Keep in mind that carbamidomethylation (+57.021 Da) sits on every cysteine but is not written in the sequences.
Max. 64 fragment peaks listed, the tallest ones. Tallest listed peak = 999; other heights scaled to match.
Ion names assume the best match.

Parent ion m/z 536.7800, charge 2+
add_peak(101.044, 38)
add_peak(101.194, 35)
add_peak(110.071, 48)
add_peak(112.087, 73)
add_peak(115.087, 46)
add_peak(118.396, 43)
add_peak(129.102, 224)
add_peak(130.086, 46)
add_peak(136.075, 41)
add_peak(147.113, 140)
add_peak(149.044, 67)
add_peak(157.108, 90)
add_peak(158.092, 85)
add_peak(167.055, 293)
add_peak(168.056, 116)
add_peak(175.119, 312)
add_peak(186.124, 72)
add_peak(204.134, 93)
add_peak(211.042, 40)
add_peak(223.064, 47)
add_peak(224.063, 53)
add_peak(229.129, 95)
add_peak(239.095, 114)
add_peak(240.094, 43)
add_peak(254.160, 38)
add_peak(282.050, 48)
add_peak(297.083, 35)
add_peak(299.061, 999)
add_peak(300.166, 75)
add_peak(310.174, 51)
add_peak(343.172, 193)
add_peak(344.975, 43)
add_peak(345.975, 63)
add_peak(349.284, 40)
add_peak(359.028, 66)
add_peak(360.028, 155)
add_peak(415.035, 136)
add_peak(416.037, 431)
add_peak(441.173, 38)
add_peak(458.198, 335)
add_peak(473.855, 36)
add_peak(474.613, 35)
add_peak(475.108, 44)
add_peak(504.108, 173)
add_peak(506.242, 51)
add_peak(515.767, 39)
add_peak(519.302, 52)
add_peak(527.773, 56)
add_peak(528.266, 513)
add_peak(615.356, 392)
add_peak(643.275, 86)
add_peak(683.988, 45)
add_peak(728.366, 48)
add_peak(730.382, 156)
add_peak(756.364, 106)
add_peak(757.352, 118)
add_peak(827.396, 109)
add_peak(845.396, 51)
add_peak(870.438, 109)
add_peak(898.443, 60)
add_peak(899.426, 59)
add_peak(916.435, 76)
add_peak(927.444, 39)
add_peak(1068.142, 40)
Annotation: 175.12 = y1, 615.36 = y7, 730.38 = y8, 845.40 = y9, 916.44 = y10, 343.17 = b3, 458.20 = b4, 643.28 = b7, 756.36 = b8, 827.40 = b9, 898.44 = b10, 157.11 = y1-H2O, 158.09 = y1-NH3, 229.13 = y2-NH3, 300.17 = y3-NH3, 899.43 = y10-NH3, 441.17 = b4-NH3, 728.37 = a8, 870.44 = a10, 527.77 = parent-H2O++, 528.27 = parent-NH3++, 112.09 = imm R-NH3
Match: RADDAGGIAAR (very strong, 99%)
Chemical formula: C42H73N17O16
Precursor mass error: +3.1 ppm
Matched intensity: 42%
Bond coverage: 8 of 10
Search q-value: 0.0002
Protein: Peptidase M16 C-terminal domain-containing protein (Mp_7g09700, A0AAF6BXV2)
Residues: 398-408
Neutral mass: 1071.545 Da

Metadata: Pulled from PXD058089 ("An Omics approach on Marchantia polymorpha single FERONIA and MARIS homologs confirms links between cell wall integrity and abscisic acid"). This sample is of Marchantia polymorpha origin. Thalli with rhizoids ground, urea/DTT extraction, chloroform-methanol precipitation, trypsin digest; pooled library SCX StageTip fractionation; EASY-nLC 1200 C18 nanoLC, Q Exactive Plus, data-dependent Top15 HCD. Conditions of this sample: run type: fraction series; material: thallus with rhizoids; pooled conditions: Tak-1, Tak-2, Mpfer-1, Mpmri-1; extract: strong cation exchange fractionation; fraction: SCX fraction 7. Enzyme used for proteolysis: trypsin. Peptides were fragmented with HCD and the spectra were recorded on Q Exactive Plus.